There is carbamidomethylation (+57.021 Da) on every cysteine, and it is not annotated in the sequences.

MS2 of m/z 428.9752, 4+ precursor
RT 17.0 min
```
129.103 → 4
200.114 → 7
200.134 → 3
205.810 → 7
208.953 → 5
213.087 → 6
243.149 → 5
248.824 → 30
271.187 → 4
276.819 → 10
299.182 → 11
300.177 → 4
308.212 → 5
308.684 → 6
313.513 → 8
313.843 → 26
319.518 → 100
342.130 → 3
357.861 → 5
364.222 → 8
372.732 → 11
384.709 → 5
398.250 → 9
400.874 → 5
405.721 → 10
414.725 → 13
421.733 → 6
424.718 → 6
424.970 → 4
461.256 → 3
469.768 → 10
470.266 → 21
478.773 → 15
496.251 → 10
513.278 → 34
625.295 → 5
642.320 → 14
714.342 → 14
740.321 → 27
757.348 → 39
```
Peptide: [Carbamyl]-RVVDEDPDERRRK - secure, 99%
Chemical formula: C68H117N27O25 | Calculated mass: 1711.8714 Da | Precursor mass error: +0.2 ppm | Backbone bonds with an ion: 8 of 12 | Stretches of unproven order: P7-D8, R10-K13
Peak annotations:
```
129.103 → 4 y1-H2O
200.114 → 7 b1
200.134 → 3 none
205.810 → 7 y4 3+
208.953 → 5 none
213.087 → 6 DP internal
243.149 → 5 none
248.824 → 30 y5 3+
271.187 → 4 a2
276.819 → 10 none
299.182 → 11 b2
300.177 → 4 none
308.212 → 5 y4 2+
308.684 → 6 none
313.513 → 8 none
313.843 → 26 none
319.518 → 100 y7 3+
342.130 → 3 EDP internal
357.861 → 5 y8 3+
364.222 → 8 y5-NH3 2+
372.732 → 11 y5 2+
384.709 → 5 none
398.250 → 9 b3
400.874 → 5 y9 3+
405.721 → 10 none
414.725 → 13 none
421.733 → 6 y6-NH3 2+
424.718 → 6 prec-NH3 4+
424.970 → 4 prec-NH3 4+ isotope
461.256 → 3 none
469.768 → 10 y7-H2O 2+
470.266 → 21 none
478.773 → 15 y7 2+
496.251 → 10 b4-NH3
513.278 → 34 b4
625.295 → 5 b5-NH3
642.320 → 14 b5
714.342 → 14 none
740.321 → 27 b6-NH3
757.348 → 39 b6
```

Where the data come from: The sample comes from Homo sapiens. Conditions of this sample: strain: U2OS; extract: His10-SUMO-2 conjugate purification (denaturing). Digestion of the proteins employed trypsin. MS2 fragmentation method: HCD.